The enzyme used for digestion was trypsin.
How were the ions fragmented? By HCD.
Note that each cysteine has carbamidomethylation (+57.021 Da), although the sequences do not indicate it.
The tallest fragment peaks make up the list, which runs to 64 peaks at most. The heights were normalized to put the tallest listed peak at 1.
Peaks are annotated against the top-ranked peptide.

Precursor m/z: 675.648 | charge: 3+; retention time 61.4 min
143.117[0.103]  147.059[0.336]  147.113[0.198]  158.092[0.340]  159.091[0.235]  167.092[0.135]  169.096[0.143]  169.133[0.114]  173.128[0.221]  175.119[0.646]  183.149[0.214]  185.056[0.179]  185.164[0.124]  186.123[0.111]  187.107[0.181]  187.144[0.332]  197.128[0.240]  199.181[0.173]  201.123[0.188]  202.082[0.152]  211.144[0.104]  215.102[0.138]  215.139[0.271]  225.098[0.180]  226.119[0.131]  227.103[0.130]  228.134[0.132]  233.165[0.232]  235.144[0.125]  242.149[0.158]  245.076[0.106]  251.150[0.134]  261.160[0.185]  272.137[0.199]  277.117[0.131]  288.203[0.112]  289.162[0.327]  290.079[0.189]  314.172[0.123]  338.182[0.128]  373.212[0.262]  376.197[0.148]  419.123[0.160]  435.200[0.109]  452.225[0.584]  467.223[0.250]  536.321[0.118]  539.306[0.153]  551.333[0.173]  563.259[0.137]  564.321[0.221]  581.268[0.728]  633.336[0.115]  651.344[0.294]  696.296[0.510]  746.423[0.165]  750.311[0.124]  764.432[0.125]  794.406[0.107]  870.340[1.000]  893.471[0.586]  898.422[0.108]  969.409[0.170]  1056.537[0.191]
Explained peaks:
  175.12 y1
  289.16 y3
  452.23 y4
  581.27 y5
  870.34 y7
  969.41 y8
  215.10 b2
  314.17 b3
  651.34 b6
  764.43 b7
  893.47 b8
  1056.54 b9
  158.09 y1-NH3
  272.14 y3-NH3
  435.20 y4-NH3
  563.26 y5-H2O
  633.34 b6-H2O
  746.42 b7-H2O
  187.11 a2
  173.13 int. SL-CO
  201.12 int. SL
  225.10 int. HS
  251.15 int. IH
  290.08 int. CE
  338.18 int. IHS
  419.12 int. CEE
  467.22 int. HSLE
Peptide candidates:
* VDVIHSLEYVCEEYGGR (confidence 99%)
PTMs: only the fixed ones; Chemical formula: C88H133N23O30S; Bonds covered: 11 of 16; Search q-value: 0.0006; Precursor neutral mass: 2023.922 Da; Order not shown by the fragments: V1-D2, I4-S6, C11-E12